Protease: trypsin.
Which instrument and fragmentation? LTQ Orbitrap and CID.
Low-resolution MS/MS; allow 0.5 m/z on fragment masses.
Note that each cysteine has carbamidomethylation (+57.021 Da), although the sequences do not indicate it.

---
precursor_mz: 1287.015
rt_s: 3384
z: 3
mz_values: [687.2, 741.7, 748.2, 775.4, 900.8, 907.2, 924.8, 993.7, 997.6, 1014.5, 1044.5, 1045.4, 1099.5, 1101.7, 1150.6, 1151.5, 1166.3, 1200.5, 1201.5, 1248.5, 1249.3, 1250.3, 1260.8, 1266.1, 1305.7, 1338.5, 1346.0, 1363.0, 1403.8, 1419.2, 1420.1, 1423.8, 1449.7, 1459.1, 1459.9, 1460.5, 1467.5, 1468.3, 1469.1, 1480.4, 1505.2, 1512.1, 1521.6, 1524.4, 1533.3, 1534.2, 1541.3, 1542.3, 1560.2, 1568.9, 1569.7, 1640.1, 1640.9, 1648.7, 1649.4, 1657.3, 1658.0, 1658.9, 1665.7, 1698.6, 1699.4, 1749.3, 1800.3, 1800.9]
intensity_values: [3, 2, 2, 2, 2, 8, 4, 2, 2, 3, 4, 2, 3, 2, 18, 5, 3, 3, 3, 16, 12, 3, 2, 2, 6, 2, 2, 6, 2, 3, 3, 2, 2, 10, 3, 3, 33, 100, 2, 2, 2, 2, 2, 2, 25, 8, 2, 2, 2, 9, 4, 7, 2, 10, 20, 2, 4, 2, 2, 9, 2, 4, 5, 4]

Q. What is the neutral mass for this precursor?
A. It comes to 3858.023 Da, via (m/z − 1.00728) × 3.

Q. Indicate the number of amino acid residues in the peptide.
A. Residue count: 36.

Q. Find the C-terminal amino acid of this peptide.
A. It is lysine (K).

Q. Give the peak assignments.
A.
  1468.3 y27(2+)
  1533.3 y28(2+)
  1150.6 y21(2+)
  1248.5 y23(2+)
  1459.1 y27-18(2+)
  1648.7 y30(2+) or b31-18(2+)
  1568.9 y29(2+)
  1698.6 y31(2+)
  1305.7 y24(2+)
  1658.0 b31(2+)
  1419.2 y26(2+)
  1460.5 b14

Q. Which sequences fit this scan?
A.
#1 GGFTTVCAMPNLNPVPDTADKFAAIQQLIKDTAIIK	near certain, 99%

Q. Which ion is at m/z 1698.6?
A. Peak m/z 1698.6 -> y31(2+): the last 31 residues (VCAMPNLNPVPDTADKFAAIQQLIKDTAIIK), charge 2+.